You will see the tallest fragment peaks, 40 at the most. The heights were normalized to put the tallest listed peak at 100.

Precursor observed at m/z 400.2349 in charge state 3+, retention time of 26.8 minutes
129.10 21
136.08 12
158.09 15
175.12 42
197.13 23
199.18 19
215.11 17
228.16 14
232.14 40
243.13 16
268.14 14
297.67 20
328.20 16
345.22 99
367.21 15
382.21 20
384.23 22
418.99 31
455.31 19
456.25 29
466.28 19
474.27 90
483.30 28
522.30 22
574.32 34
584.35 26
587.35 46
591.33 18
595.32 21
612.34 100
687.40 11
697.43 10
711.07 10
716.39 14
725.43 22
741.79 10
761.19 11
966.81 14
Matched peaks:
mz,ion
175.12,y1 +R
232.14,y2 +G
345.22,y3 +L
474.27,y4 +E
587.35,y5 +L
716.39,y6 +E
384.23,b3 +QRV
483.30,b4 +V
612.34,b5 +E
725.43,b6 +L
158.09,y1-NH3
215.11,y2-NH3
328.20,y3-NH3
456.25,y4-H2O
268.14,b2-NH3
367.21,b3-NH3
466.28,b4-NH3
595.32,b5-NH3
297.67,b5-H2O++
455.31,a4
584.35,a5
697.43,a6
243.13,internal EL
Possible identities:
- QRVVELELGR, 0.99
Modifications: none | Elemental formula: C51H91N17O16 | Precursor mass error: -0.1 ppm | Explained intensity: 73% | Bond coverage: 7 of 9 | Protein: Cell division ATP-binding protein FtsE (ftsE, A0QU61) | Position in protein: 206-215 | Observed mass: 1197.683 Da | Residues whose order the peaks leave open: Q1-V3

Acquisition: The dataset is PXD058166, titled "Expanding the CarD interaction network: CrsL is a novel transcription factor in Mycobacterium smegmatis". In terms of species, the sample is from Mycolicibacterium smegmatis. The sample: material: cells; genotype: CarD-FLAG; treatment: anhydrotetracycline induction; dose: 1 ng/mL anhydrotetracycline; time: stationary phase (24 h); medium: Middlebrook 7H9 with 0.2% glycerol and 0.05% Tween 80; extract: anti-FLAG immunoprecipitation eluate. Proteins were proteolysed with trypsin. Tandem mass spectra were obtained on Orbitrap Fusion Lumos by means of HCD fragmentation.